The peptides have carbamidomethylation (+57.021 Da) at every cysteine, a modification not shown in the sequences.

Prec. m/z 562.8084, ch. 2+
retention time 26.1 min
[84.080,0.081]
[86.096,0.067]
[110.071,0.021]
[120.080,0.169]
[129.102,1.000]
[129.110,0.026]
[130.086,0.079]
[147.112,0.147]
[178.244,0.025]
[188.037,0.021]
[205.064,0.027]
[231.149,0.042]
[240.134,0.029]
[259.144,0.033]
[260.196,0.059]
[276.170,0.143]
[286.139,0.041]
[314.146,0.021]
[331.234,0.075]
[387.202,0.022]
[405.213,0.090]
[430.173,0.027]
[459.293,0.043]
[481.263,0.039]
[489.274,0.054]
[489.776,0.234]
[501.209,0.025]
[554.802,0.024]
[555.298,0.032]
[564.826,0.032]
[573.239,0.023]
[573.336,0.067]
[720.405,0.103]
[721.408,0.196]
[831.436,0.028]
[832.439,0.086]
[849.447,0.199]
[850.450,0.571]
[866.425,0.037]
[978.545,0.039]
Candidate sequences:
1) FKEFNGAALK	99%
PTMs: none; Mass error: -0.3 ppm; Backbone bonds with an ion: 8 of 9; Observed mass: 1123.602 Da
Annotated peaks: y1 +K (147.11); y2 +L (260.20); y3 +A (331.23); y5 +GA (459.29); y6 +N (573.34); y7 +F (720.41); y8 +E (849.45); y9 2+ +K (489.27); b2 +FK (276.17); b3 +E (405.21); y1-H2O (129.10); y1-NH3 (130.09); y8-H2O (831.44); b2-NH3 (259.14); b3-H2O (387.20); internal-NGAA (314.15); K-NH3 immonium (84.08); L/I immonium (86.10); F immonium (120.08)

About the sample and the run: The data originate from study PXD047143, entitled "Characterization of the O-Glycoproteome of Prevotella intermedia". The sample was prepared from Prevotella intermedia ATCC 25611 = DSM 20706. Recorded for this sample: strain: ATCC 25611. The enzyme used for digestion was trypsin. These are HCD spectra acquired on Orbitrap Fusion Lumos.